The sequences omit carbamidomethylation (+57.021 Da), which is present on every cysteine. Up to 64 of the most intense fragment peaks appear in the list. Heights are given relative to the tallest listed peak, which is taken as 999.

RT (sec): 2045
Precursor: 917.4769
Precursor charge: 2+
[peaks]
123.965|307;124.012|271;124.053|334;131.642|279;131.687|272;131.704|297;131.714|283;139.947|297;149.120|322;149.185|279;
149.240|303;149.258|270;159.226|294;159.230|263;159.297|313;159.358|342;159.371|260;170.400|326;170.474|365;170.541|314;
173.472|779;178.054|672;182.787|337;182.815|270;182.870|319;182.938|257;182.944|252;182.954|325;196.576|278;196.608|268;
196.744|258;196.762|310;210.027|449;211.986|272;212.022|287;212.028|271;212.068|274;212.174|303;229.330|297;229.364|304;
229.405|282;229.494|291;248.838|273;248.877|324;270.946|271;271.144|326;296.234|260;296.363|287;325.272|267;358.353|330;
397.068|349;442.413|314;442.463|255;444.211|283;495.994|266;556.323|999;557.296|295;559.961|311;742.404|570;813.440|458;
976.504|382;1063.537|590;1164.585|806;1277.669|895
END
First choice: DTLNILTSYAWPGNIR
ID confidence: 99%
Chemical formula: C83H128N22O25
Monoisotopic mass: 1832.9421 Da
Neutral mass: 1832.939 Da
Order not shown by the fragments: D1-N4, P12-R16
Annotation:
| m/z | ion |
|---|---|
| 444.211 | b4 |
| 556.323 | y5 |
| 557.296 | b5 |
| 742.404 | y6 |
| 813.440 | y7 |
| 976.504 | y8 |
| 1063.537 | y9 |
| 1164.585 | y10 |
| 1277.669 | y11 |

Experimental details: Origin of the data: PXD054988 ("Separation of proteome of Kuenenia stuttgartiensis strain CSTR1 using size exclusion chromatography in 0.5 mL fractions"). Source species: Candidatus Kuenenia stuttgartensis. Conditions of this sample: run type: fraction series; strain: CSTR1; material: cell extract; extract: size exclusion fraction F18 (0.5 mL); fraction: F18. Digestion was done with trypsin. Instrument: Orbitrap Fusion (fragmentation by HCD).